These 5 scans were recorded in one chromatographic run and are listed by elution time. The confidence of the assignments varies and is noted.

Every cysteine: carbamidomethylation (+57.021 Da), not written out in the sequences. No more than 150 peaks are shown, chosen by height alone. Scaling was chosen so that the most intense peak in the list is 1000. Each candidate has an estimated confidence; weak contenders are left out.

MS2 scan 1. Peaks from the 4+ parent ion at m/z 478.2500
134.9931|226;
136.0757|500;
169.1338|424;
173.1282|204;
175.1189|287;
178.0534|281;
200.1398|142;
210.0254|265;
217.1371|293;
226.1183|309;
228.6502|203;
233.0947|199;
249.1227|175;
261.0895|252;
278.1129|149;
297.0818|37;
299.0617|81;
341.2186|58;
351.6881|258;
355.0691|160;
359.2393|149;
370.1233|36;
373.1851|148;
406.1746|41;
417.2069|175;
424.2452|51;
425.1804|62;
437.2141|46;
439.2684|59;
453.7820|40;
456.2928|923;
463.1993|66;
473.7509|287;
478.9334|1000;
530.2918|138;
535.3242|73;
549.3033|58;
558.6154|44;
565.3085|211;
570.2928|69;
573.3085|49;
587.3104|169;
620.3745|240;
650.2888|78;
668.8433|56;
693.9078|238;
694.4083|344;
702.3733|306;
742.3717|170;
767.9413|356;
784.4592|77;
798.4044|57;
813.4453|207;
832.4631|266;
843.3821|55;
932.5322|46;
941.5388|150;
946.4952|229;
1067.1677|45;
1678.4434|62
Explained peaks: 136.08 immonium Y, 702.37 y5, 473.75 y7^2, 175.12 y1, 351.69 y5^2, 946.50 y7, 565.31 y4, 173.13 a2, 417.21 y6^2, 742.37 y11^2, 587.31 y9^2, 373.19 int(PQF), 530.29 y8^2, 650.29 int(PQFYN), 570.29 y13^3, 425.18 int(FYN), 341.22 int(NIL), 668.84 y10^2, 573.31 b5, 437.21 y3
Leading candidate: LSPQFYNILMHKFDR isolated at M+1
Confidence: 98%

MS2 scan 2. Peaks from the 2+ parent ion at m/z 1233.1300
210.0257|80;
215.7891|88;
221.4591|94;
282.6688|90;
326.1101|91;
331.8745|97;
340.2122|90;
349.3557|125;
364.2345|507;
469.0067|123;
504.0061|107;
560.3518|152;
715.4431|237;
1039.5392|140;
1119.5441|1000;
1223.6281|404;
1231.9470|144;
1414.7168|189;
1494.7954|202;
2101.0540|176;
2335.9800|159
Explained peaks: 1119.54 y19^2, 364.23 b3, 1223.63 parent-H2O^2, 715.44 y7, 1494.80 y13
Leading candidate: LIHSENFEEYMKEVGVGLITR isolated at M+1
Confidence: 60%
Could also be: something else 40%

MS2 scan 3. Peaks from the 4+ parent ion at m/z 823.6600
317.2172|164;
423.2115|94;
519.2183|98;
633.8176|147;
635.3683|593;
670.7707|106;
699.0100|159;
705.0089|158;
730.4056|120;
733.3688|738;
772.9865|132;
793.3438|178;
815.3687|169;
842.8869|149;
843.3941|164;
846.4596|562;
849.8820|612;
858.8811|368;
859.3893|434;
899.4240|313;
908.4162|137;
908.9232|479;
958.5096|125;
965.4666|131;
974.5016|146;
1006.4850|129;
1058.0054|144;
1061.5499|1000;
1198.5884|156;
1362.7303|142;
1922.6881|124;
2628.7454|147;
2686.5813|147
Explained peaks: 1061.55 y10, 733.37 y7, 846.46 y8, 908.92 b17^2, 859.39 b16^2, 317.22 y3, 1198.59 b10, 974.50 y9, 1058.01 b20-NH3^2, 1362.73 y13, 965.47 b18^2
Leading candidate: IPQ[Deamidated]DDLDRLMSACGGSVLTTVSQIDDSVLGK
Confidence: 70%
Could also be: IPQDDLDRLMSACGGSVLTTVSQIDDSVLGK isolated at M+1 5%; something else 25%

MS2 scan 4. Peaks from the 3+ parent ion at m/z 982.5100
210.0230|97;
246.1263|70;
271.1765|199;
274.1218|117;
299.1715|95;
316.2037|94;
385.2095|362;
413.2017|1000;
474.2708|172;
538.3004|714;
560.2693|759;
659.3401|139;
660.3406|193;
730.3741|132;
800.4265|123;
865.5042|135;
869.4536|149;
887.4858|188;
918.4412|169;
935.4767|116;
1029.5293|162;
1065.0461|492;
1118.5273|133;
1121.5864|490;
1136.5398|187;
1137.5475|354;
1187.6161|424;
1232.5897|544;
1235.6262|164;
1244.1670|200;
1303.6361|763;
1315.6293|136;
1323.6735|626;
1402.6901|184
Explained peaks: 538.30 y4, 1323.67 y22^2, 1065.05 y18^2, 1121.59 y19^2, 271.18 a4, 1029.53 y17^2, 800.43 y13^2, 299.17 b4
Leading candidate: AAGVCLMLAAQCVRDDIVNHVIPFFK isolated at M+1
Confidence: 60%
Could also be: something else 40%

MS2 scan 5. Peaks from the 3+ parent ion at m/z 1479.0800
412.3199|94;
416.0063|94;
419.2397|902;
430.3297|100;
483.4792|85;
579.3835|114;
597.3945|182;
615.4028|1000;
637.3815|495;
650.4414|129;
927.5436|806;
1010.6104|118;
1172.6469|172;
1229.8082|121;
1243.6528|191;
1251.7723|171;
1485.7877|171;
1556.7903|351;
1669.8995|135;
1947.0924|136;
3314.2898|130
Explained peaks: 419.24 y3, 927.54 y8, 1556.79 y14, 1243.65 y11, 1172.65 y10, 1485.79 y13, 1669.90 y15
Leading candidate: TQEAVENIFTEIESNKDDLYLQALLANQANMPANLLPFR isolated at M+1
Confidence: 30%
Could also be: TQEAVENIFTEIESN[Deamidated]KDDLYLQALLANQANMPANLLPFR 10%; TQEAVEN[Deamidated]IFTEIESNKDDLYLQALLANQANMPANLLPFR 10%; something else 50%

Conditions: This sample is of Caenorhabditis elegans origin. About 4000 worms per sample lysed with a TissueLyser II, in-solution tryptic digestion, micro-SPE clean-up, LC-MS/MS on a Q Exactive. Recorded for this sample: material: whole worms; extract: tryptic digest of worm lysate. Enzyme used for proteolysis: trypsin. The measurements were made on Q Exactive.